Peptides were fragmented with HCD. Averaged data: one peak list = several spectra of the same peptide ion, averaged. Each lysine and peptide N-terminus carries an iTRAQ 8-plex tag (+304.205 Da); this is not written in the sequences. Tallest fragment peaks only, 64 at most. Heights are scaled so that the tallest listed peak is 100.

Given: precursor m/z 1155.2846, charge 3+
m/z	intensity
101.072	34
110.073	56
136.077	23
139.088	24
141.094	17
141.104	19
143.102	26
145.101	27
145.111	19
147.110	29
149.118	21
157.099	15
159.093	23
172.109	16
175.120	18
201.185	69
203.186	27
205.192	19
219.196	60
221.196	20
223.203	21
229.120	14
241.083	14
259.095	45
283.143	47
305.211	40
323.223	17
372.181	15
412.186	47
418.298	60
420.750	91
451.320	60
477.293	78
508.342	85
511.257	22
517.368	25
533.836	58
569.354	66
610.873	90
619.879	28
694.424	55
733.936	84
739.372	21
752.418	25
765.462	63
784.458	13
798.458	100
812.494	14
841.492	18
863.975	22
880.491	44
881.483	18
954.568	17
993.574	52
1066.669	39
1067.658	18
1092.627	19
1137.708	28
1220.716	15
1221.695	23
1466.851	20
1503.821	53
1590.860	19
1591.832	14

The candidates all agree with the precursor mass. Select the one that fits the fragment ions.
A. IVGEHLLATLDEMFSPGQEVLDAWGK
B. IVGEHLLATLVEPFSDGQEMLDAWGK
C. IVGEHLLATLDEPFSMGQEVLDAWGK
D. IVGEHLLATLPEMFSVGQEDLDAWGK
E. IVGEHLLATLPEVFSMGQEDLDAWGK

A.

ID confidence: 99%
Annotated peaks:
m/z 101.072: Q immonium
m/z 110.073: H immonium
m/z 157.099: int(VG)
m/z 159.093: W immonium
m/z 229.120: int(LD)
m/z 283.143: int(PGQ)
m/z 305.211: tag ion
m/z 412.186: int(PGQE)
m/z 418.298: b1+
m/z 420.750: b5++
m/z 451.320: y1+
m/z 477.293: b6++
m/z 508.342: y2+
m/z 511.257: int(PGQEV)
m/z 517.368: b2+
m/z 533.836: b7++
m/z 569.354: b8++
m/z 610.873: b9-H2O++
m/z 619.879: b9++
m/z 694.424: y3+
m/z 733.936: b11++
m/z 752.418: y11++
m/z 765.462: y4+
m/z 798.458: b12++
m/z 863.975: b13++
m/z 880.491: y5+
m/z 881.483: y5+ M+1
m/z 993.574: y6+
m/z 1066.669: b7+
m/z 1067.658: b7+ M+1
m/z 1137.708: b8+
m/z 1221.695: y8+
m/z 1466.851: b11+
m/z 1503.821: y11+
m/z 1590.860: y12+